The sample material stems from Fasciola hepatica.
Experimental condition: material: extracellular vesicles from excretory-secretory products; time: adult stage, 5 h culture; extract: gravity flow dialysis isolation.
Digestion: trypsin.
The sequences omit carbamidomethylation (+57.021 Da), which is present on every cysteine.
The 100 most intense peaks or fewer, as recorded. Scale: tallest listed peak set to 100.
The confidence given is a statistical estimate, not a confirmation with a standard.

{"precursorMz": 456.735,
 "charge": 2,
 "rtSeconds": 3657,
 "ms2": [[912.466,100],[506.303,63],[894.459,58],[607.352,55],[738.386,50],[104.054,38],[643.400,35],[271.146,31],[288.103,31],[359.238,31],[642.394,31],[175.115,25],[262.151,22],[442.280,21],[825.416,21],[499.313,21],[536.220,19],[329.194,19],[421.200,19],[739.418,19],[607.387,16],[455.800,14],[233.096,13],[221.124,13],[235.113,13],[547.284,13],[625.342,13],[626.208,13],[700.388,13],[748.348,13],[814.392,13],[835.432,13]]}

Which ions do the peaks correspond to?
175.115 = y(1) +R | 359.238 = y(3) +LA | 506.303 = y(4) +F | 607.352 = y(5) +T | 738.386 = y(6) +M | 825.416 = y(7) +S | 288.103 = b(3)-H2O | 536.220 = b(5)-H2O | 104.054 = imm(M)

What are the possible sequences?
#1 SSMTFLAR, 0.99